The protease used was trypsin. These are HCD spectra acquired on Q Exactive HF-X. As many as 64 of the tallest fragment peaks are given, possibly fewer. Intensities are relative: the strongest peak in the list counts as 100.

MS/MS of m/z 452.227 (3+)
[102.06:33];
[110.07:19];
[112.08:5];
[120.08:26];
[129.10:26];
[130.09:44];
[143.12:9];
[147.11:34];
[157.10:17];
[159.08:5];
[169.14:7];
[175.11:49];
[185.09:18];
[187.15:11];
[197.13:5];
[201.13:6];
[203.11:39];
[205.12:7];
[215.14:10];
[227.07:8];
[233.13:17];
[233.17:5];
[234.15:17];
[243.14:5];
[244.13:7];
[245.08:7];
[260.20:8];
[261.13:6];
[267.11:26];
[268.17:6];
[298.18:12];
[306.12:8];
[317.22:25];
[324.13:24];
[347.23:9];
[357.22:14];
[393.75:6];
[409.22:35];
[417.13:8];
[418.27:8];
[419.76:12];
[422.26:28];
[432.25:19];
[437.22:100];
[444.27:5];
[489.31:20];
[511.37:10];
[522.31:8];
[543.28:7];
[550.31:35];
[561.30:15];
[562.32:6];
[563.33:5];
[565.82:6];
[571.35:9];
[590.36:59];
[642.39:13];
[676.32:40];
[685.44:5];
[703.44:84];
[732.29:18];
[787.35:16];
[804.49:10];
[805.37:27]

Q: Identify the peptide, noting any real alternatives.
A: {"HEGILEDEDGIK": 0.99}

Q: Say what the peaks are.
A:
  102.06 imm. E
  110.07 imm. H
  129.10 y(1)-H2O
  130.09 y(1)-NH3
  147.11 y(1)
  260.20 y(2)
  267.11 b(2)
  306.12 b(3)-H2O
  317.22 y(3)
  324.13 b(3)
  409.22 a(4)
  417.13 int. DEDG
  432.25 y(4)
  437.22 b(4)
  522.31 a(5)
  543.28 y(5)-H2O
  550.31 b(5)
  561.30 y(5)
  676.32 y(6)
  787.35 y(7)-H2O
  805.37 y(7)

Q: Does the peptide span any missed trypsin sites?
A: There are none.

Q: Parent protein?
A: Aldehyde-alcohol dehydrogenase (adhE, A0AB35G039, Leuconostoc gelidum), residues 588 to 599.

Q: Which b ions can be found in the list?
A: b2, b3, b4 and b5.